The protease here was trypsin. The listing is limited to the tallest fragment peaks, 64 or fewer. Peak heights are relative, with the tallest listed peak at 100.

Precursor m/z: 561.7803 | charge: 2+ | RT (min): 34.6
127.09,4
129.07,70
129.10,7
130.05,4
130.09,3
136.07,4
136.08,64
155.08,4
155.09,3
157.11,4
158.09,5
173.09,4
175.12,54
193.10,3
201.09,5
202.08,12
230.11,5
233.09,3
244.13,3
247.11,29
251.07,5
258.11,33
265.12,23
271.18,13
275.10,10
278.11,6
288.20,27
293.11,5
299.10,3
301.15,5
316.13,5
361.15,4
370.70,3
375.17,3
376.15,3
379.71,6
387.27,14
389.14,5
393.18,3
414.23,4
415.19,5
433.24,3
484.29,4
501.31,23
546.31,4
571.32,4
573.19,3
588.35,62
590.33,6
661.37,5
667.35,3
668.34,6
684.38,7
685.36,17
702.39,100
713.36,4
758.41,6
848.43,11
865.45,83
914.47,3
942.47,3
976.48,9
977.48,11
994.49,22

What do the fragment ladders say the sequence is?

The neutral mass of the precursor (m/z 561.7803, 2+) is 1121.546 Da.

y series read C-terminus first; origin at water plus a proton (19.018):
y1 175.12: +156.10 = R
y2 288.20: +113.08 = L/I
y3 387.27: +99.07 = V
y4 501.31: +114.04 = N
y5 588.35: +87.04 = S
y6 702.39: +114.04 = N
y7 865.45: +163.06 = Y
y8 994.49: +129.04 = E
Step from the last y ion to MH+: 128.06 = perhaps Q, or A + G (order unknown)

b ladder from the N-terminus, baseline proton = 1.007:
b 129.07: +128.06 = perhaps Q, or A + G (order unknown)
b 258.11: +129.04 = E

Combined: (128.06 Da)EYNSNVLR. These steps give only the mass of each gap. I and L are not distinguished.

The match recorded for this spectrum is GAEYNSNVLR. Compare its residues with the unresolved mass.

128.06 = GA (calculated 128.059)
The peptide's calculated mass is 1121.547 Da.

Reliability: secure, 99%
Matched peaks: 175.12 = y1, 288.20 = y2, 387.27 = y3, 501.31 = y4, 588.35 = y5, 702.39 = y6, 865.45 = y7, 994.49 = y8, 129.07 = b2, 258.11 = b3, 157.11 = y1-H2O, 158.09 = y1-NH3, 271.18 = y2-NH3, 484.29 = y4-NH3, 571.32 = y5-NH3, 684.38 = y6-H2O, 685.36 = y6-NH3, 848.43 = y7-NH3, 976.48 = y8-H2O, 230.11 = a3, 173.09 = AE-CO internal, 201.09 = AE internal, 202.08 = NS internal, 265.12 = EY-CO internal, 275.10 = EY-H2O internal, 278.11 = YN internal, 293.11 = EY internal, 301.15 = SNV internal, 316.13 = NSN internal, 414.23 = SNVL internal, 415.19 = NSNV internal, 136.08 = Imm-Y